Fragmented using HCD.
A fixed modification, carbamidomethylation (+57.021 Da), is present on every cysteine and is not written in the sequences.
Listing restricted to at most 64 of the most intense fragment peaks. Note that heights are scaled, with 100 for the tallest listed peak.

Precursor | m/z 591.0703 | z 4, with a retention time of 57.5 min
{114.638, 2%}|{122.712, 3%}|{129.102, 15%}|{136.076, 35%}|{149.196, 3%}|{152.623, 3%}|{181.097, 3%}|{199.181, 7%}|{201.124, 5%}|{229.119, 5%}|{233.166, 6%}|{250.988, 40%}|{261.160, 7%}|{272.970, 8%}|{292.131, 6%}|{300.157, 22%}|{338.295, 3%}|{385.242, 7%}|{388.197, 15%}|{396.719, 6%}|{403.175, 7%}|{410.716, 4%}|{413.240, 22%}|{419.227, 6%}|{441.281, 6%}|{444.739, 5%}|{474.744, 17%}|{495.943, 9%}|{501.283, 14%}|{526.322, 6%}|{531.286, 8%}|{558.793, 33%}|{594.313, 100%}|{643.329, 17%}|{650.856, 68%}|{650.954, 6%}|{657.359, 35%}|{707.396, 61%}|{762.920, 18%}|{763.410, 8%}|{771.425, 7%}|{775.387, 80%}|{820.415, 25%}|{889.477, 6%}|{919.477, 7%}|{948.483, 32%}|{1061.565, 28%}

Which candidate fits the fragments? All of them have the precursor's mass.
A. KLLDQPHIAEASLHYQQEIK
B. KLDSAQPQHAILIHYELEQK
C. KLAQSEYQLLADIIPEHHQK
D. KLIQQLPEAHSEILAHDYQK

C; KLAQSEYQLLADIIPEHHQK. b and y ions with a match: 0 for A, 1 for B, 17 for C and 1 for D.

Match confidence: very high, 99%
Marked peaks:
* 594.313 = y10++
* 775.387 = y6
* 650.856 = y11++
* 707.396 = y12++
* 657.359 = b6
* 136.076 = immonium Y
* 558.793 = y9++
* 948.483 = b8
* 1061.565 = b9
* 820.415 = b7
* 413.240 = LLAD internal
* 300.157 = LAD internal
* 762.920 = y13-NH3++
* 474.744 = b8++
* 388.197 = y6++
* 129.102 = y1-H2O
* 501.283 = y8++
* 531.286 = b9++
* 771.425 = y13++
* 292.131 = YQ internal
* 441.281 = b4
* 444.739 = y7++
* 229.119 = DI internal
* 201.124 = DI-CO internal
* 410.716 = b7++